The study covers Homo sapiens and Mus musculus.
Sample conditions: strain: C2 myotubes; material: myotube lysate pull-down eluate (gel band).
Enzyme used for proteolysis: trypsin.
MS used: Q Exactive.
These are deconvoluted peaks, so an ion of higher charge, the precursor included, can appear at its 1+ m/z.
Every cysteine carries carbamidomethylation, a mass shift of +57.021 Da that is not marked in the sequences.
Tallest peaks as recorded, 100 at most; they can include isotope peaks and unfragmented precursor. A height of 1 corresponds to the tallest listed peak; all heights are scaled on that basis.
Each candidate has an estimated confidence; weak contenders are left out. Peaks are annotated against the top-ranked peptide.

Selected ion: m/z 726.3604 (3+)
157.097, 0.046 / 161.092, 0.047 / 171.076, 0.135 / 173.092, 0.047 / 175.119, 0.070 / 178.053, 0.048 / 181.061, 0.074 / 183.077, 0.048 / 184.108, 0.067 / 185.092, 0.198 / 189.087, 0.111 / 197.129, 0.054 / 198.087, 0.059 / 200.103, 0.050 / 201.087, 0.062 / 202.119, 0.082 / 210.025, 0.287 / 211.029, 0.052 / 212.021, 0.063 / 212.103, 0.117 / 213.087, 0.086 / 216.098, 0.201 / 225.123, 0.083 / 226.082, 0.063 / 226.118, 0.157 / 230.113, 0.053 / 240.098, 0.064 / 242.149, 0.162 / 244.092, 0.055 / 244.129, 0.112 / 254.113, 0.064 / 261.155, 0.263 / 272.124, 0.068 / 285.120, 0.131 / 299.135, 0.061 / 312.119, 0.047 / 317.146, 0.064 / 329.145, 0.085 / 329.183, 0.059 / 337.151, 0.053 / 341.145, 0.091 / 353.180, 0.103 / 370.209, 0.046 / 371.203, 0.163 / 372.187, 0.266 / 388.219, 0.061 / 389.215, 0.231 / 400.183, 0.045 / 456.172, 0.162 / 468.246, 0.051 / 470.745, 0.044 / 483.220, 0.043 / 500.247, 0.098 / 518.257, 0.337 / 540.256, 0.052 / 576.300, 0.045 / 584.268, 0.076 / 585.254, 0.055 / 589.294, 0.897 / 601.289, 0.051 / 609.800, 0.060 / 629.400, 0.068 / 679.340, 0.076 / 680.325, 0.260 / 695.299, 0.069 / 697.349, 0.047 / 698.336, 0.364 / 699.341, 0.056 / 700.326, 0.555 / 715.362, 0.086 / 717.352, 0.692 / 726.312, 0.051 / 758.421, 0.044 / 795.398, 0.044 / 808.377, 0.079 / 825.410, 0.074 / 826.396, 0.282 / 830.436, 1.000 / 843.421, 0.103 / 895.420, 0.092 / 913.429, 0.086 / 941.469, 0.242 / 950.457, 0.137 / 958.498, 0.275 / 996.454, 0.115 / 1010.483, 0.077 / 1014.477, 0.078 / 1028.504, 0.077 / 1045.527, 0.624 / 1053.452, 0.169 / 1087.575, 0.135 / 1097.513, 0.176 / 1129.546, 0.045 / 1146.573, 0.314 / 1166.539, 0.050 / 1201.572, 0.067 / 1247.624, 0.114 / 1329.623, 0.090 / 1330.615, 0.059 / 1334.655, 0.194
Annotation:
mz,ion
161.09,internal ST-CO
171.08,internal ST-H2O
173.09,internal AE-CO
183.08,internal AE-H2O
189.09,internal ST
198.09,internal QS-H2O
200.10,internal QA
201.09,internal AE
202.12,a2+
212.10,b2-H2O+
213.09,b2-NH3+
216.10,internal QS
230.11,b2+
242.15,internal LQ
244.13,y2-NH3+
261.16,y2+
299.14,internal QST-H2O
317.15,internal QST
329.15,internal QAE
329.18,internal LQS
341.15,b3-H2O+
370.21,internal QLQ
371.20,y3-H2O+
372.19,y3-NH3+
389.22,y3+
456.17,b4-H2O+
470.75,y8-H2O++
500.25,y4-H2O+
518.26,y4+
584.27,b5-H2O+
585.25,b5-NH3+
589.29,y5+
601.29,b11-H2O++
697.35,b6-H2O+
698.34,b6-NH3+
699.34,b6-NH3+ 13C
700.33,y6-NH3+
715.36,b6+
717.35,y6+
825.41,b7-H2O+
826.40,b7-NH3+
830.44,y7+
843.42,b7+
913.43,b8-NH3+
941.47,y8-NH3+
950.46,b17-NH3++
958.50,y8+
1014.48,b9-NH3+
1028.50,y9-NH3+
1045.53,y9+
1129.55,y10-NH3+
1146.57,y10+
1201.57,b11-H2O+
1247.62,y11+
1329.62,b12-H2O+
1330.62,b12-H2O+ 13C
1334.66,y12+
Interpretation: QTEDKLQSTTSQLQAEQNK - high
Modified residues: none; Formula: C88H149N27O37; Error: -0.6 ppm; Share of listed intensity explained: 73%; Neutral mass: 2176.059 Da